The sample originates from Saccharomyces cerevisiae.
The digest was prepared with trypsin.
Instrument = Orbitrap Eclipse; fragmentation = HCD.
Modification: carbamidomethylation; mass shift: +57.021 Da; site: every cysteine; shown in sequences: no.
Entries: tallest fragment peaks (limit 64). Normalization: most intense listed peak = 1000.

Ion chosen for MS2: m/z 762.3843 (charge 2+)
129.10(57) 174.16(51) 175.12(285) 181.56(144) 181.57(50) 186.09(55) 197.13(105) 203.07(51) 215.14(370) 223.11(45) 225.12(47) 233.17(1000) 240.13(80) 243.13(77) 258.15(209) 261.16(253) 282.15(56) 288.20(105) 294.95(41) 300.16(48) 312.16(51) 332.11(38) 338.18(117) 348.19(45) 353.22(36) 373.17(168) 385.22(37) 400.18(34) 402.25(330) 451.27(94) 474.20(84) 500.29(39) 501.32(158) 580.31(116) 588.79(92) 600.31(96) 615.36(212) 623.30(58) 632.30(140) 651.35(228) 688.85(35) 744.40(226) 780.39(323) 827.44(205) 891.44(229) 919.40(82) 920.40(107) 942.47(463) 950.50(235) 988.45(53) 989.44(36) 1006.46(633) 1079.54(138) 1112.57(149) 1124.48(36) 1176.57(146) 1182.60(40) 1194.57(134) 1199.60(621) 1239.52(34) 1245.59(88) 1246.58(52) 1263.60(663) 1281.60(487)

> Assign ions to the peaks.
y_1 = 175.12, y_2 = 288.20, y_3 = 402.25, y_4 = 501.32, y_5 = 615.36, y_6 = 744.40, y_7 = 891.44, y_8 = 1006.46, y_9 = 1176.57, y_9²⁺ = 588.79, y_10 = 1263.60, y_10²⁺ = 632.30, y_11²⁺ = 688.85, b_2 = 261.16, b_3 = 348.19, y_3-NH3 = 385.22, y_7-CH4SO = 827.44, y_8-CH4SO = 942.47, y_8-H2O = 988.45, y_8-NH3 = 989.44, y_9-CH4SO = 1112.57, y_10-CH4SO = 1199.60, y_10-H2O = 1245.59, y_10-NH3 = 1246.58, y_10-CH4SO²⁺ = 600.31, y_10-H2O²⁺ = 623.30, b_4-H2O = 500.29, a_2 = 233.17, int(SK[Acetyl]-H2O) = 240.13, int(SK[Acetyl]) = 258.15, int(SK[Acetyl]D) = 373.17

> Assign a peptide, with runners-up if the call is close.
FISK[Acetyl]DM[Oxidation]ENVNLR, 0.99

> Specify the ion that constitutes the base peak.
Identity of m/z 233.17: a_2 - the first 2 residues (FI), charge 1+, minus CO.

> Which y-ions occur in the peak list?
y1, y2, y3, y4, y5, y6, y7, y8, y9, y10 and y11.

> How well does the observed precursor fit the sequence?
The theoretical value, m/z 762.3798, yields a relative error of +5.9 ppm.